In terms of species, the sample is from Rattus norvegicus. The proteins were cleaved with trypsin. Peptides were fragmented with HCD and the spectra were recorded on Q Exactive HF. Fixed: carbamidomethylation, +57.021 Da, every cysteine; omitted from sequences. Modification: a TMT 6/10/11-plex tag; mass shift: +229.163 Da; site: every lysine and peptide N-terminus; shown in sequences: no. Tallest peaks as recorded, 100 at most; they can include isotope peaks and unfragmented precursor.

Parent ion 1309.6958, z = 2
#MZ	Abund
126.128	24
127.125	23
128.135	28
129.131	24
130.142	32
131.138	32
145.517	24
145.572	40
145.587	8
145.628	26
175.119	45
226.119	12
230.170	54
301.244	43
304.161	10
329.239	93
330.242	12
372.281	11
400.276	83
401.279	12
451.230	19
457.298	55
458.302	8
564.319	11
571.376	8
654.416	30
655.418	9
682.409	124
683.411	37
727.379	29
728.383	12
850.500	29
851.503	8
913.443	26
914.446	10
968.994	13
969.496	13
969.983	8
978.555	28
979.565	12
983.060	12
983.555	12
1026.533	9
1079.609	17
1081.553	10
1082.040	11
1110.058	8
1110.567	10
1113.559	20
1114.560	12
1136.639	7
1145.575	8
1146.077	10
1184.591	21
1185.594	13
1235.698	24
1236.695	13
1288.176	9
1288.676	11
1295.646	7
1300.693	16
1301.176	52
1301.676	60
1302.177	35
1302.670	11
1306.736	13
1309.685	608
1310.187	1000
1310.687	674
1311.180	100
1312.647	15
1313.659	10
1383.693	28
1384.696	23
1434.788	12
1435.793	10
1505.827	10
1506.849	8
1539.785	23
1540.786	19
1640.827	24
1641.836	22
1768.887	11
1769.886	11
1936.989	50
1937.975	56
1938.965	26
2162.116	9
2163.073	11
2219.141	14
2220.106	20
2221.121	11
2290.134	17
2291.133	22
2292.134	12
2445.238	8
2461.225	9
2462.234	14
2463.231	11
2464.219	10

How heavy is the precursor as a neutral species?
2617.377 Da = 2 × (m/z − 1.00728).

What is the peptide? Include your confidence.
VAGPQPAQTGVAQASLGEYLFER (99%)

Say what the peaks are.
prec^2+ isotope (1310.187); prec^2+ 2nd isotope (1310.687); prec^2+ (1309.685); b5 (682.409); prec^2+ 3rd isotope (1311.180); b1 (329.239); b2 (400.276); prec-NH3^2+ isotope (1301.676); b3 (457.298); whole tag (230.170); prec-NH3^2+ (1301.176); y18 (1936.989); y1 (175.119); a1 (301.244); b5 isotope (683.411); prec-NH3^2+ 2nd isotope (1302.177); reporter (131.138); reporter (130.142); a5 (654.416); y5 (727.379); b7 (850.500); y12 (1383.693); b8 (978.555); reporter (128.135); y7 (913.443); y15 (1640.827); b11 (1235.698); reporter (126.128); reporter (129.131); y12 isotope (1384.696); y14 (1539.785); reporter (127.125); y22 isotope (2291.133); y15 isotope (1641.836); y10 (1184.591); y9 (1113.559); y14 isotope (1540.786); y3 (451.230); b9 (1079.609); y22 (2290.134); prec-H2O^2+ (1300.693); y11 (1312.647); y21 (2219.141); y18^2+ (968.994); b12 (1306.736); b11 isotope (1236.695); y18^2+ isotope (969.496); y10 isotope (1185.594); int(PQ) (226.119); b13 (1434.788); b2 isotope (401.279); y5 isotope (728.383); y22 2nd isotope (2292.134); y9 isotope (1114.560); b8 isotope (979.565); b1 isotope (330.242); y16 (1768.887); prec-NH3^2+ 3rd isotope (1302.670); y4 (564.319); a2 (372.281); y16 isotope (1769.886); y21^2+ isotope (1110.567); y22^2+ isotope (1146.077); y11 isotope (1313.659); y7 isotope (914.446); y2 (304.161); b13 isotope (1435.793); b14 (1505.827); y20^2+ (1081.553); y8 (1026.533); a5 isotope (655.418); y20 (2162.116); y22^2+ (1145.575); b3 isotope (458.302); b7 isotope (851.503); y21^2+ (1110.058); b10 (1136.639); y11-NH3 (1295.646)

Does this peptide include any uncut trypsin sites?
Zero.